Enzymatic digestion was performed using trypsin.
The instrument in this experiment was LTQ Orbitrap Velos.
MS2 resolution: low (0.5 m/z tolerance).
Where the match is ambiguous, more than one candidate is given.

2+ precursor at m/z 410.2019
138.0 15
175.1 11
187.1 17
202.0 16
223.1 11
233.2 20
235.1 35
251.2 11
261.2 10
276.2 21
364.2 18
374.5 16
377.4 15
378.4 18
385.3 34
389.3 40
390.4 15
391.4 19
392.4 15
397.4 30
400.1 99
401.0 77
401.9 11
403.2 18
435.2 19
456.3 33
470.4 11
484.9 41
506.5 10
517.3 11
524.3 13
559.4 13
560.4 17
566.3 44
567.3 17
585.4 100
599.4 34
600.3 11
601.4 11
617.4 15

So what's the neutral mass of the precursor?
818.389 Da, which is the difference m/z − 1.00728 multiplied by 2.

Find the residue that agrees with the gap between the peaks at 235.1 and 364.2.
Observed difference: 129.1. Matching residue: glutamate (E). Residue mass: 129.0.

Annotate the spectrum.
  585.4 y5
  235.1 b2
  385.3 y3
  456.3 y4
  435.2 b4
  364.2 b3
  617.4 a6
  175.1 y1

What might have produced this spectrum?
AM(+31.99)EAPLR (prob. 90%)

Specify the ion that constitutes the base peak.
The ion y5 gives the peak at m/z 585.4; it corresponds to the last 5 residues (EAPLR), charge 1+.

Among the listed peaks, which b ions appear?
b2, b3 and b4.

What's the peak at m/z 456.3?
The m/z 456.3 peak is y4, meaning the last 4 residues (APLR), charge 1+.

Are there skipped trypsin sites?
Zero missed sites.